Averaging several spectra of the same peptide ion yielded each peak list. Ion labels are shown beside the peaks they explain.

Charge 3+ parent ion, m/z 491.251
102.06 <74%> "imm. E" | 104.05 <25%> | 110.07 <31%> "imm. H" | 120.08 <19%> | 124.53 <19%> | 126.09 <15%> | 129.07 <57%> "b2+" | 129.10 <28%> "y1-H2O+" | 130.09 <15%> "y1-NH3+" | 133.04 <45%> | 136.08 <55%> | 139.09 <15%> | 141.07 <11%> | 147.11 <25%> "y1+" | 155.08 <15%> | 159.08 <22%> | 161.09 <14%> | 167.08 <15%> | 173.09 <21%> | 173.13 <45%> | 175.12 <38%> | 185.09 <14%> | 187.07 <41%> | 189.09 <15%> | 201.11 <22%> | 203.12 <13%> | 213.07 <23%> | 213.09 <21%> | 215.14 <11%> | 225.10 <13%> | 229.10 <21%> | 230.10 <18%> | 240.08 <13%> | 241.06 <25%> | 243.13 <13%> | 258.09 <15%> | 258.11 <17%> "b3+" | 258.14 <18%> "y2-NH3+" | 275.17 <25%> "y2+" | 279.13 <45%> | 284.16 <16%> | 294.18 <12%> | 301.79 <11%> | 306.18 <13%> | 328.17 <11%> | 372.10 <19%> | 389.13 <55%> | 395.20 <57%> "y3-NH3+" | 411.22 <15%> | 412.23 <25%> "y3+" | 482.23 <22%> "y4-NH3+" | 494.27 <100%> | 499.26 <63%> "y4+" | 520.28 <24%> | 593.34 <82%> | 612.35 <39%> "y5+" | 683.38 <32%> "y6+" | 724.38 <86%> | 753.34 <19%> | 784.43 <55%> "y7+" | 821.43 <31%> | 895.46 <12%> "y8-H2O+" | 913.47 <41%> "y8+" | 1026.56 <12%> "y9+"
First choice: AGETSLETAISHQK
Estimated confidence: secure, 99%
Modified residues: none
Intensity explained: 35%
Cleavages seen: 11 of 13
From protein: Multifunctional conjugation protein TraI (traI, P14565)
Residues: 844-857
Species: Escherichia coli
Order taken from the database: A1-G2, T4-S5

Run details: The biological source of the sample is Escherichia coli. The spectra were recorded with HCD fragmentation.